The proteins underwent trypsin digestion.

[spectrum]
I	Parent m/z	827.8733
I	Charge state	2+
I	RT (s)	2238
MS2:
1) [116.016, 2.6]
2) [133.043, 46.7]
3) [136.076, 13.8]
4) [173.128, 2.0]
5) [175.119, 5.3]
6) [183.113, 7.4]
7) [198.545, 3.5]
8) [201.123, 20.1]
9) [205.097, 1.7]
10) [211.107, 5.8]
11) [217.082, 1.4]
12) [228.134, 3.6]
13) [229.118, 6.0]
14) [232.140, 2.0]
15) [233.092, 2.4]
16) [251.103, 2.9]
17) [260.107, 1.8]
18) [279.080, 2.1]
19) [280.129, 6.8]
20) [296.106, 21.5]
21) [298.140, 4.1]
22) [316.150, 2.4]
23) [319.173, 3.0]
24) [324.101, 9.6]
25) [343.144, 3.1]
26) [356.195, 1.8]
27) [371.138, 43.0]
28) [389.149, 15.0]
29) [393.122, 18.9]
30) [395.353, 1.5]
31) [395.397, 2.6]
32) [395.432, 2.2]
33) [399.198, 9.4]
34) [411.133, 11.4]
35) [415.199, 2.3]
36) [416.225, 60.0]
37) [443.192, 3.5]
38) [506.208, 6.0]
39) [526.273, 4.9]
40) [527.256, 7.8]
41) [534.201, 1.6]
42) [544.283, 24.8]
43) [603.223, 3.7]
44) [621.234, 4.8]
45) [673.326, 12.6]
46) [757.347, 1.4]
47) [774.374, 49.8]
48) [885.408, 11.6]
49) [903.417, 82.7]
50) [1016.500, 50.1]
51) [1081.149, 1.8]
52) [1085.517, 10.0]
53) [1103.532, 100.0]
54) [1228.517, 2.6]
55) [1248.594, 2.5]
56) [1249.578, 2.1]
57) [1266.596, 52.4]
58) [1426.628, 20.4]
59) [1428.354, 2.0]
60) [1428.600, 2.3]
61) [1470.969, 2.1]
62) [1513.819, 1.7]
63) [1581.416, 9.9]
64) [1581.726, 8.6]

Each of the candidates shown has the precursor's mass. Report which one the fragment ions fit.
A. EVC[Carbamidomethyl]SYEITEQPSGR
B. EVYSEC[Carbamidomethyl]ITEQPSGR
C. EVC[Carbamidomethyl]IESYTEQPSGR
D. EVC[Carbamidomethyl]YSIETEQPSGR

It's D: EVC[Carbamidomethyl]YSIETEQPSGR. Matched b and y ions per candidate: 12 for A, 9 for B, 11 for C and 14 for D.

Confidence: 99%
Interpreted peaks: 133.043: imm. C(cam); 136.076: imm. Y; 175.119: y1; 201.123: a2; 211.107: b2-H2O; 229.118: b2; 232.140: y2; 233.092: internal YS-H2O; 251.103: internal YS; 260.107: internal VC[Carbamidomethyl]; 296.106: internal C[Carbamidomethyl]Y-CO; 319.173: y3; 324.101: internal C[Carbamidomethyl]Y; 371.138: b3-H2O; 389.149: b3; 393.122: internal C[Carbamidomethyl]YS-H2O; 399.198: y4-NH3; 411.133: internal C[Carbamidomethyl]YS; 416.225: y4; 526.273: y5-H2O; 527.256: y5-NH3; 534.201: b4-H2O; 544.283: y5; 621.234: b5-H2O; 673.326: y6; 757.347: y7-NH3; 774.374: y7; 885.408: y8-H2O; 903.417: y8; 1016.500: y9; 1085.517: y10-H2O; 1103.532: y10; 1248.594: y11-H2O; 1249.578: y11-NH3; 1266.596: y11; 1426.628: y12